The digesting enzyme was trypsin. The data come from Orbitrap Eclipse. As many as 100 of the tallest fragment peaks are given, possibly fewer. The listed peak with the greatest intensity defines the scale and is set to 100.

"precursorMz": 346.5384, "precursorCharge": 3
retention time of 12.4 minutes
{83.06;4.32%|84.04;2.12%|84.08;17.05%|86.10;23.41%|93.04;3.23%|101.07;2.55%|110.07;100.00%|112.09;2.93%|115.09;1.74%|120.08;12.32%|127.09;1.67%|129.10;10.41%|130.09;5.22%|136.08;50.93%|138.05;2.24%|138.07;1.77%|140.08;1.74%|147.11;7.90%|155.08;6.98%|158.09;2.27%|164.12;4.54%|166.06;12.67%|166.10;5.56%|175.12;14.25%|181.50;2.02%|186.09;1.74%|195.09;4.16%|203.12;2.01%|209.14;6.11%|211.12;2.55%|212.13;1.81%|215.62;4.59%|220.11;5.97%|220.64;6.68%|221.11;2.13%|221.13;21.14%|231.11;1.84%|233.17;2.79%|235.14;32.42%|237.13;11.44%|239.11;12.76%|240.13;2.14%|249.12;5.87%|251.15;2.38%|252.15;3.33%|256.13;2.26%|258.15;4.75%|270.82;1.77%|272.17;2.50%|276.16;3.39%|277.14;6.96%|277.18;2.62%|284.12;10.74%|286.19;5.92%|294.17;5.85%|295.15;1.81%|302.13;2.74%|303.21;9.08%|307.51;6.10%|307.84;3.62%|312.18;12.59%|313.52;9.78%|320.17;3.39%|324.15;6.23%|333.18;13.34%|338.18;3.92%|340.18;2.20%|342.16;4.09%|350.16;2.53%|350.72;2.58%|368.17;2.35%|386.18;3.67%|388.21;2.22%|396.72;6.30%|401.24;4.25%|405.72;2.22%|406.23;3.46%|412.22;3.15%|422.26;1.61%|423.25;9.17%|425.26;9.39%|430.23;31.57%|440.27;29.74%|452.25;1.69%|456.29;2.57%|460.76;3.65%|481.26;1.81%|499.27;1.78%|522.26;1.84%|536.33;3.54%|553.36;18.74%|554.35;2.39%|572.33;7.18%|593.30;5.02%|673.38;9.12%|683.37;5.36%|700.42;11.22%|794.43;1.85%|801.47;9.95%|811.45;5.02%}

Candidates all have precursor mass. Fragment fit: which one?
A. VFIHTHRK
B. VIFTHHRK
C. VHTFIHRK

It is C, VHTFIHRK. Matching the b and y ions to the spectrum gives 4 for A, 4 for B and 12 for C.

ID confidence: high, 99%
Labelled peaks:
mz,ion
147.11,y1
303.21,y2
440.27,y3
220.64,y3++
553.36,y4
277.18,y4++
700.42,y5
350.72,y5++
801.47,y6
401.24,y6++
313.52,y7+++
237.13,b2
338.18,b3
129.10,y1-H2O
130.09,y1-NH3
286.19,y2-NH3
422.26,y3-H2O
423.25,y3-NH3
212.13,y3-NH3++
536.33,y4-NH3
460.76,y7-H2O++
320.17,b3-H2O
209.14,a2
368.17,internal HTF-H2O
386.18,internal HTF
499.27,internal HTFI
84.08,imm K-NH3
86.10,imm L/I
110.07,imm H
112.09,imm R-NH3
120.08,imm F